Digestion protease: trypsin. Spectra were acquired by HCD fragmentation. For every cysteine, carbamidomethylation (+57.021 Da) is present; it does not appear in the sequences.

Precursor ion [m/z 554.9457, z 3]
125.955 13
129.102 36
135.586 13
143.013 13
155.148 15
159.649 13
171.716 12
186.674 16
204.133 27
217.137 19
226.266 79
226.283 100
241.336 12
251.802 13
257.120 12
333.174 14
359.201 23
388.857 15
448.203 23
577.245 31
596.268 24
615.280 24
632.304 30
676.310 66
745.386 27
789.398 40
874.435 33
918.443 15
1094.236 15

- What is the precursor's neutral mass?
  The calculation (m/z − 1.00728) × 3 returns 1661.815 Da.

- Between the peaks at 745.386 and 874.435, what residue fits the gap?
  Taking the difference yields 129.049, in agreement with glutamate (E), residue mass 129.043.

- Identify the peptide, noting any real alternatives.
  LKEM[Oxidation]NIEIVEDEGK, probability 99%

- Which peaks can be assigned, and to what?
  y1-H2O: 129.10
y2: 204.13
y3: 333.17
y4: 448.20
y5: 577.25
b5-NH3: 615.28
b5: 632.30
y6: 676.31
b6: 745.39
y7: 789.40
b7: 874.44
y8: 918.44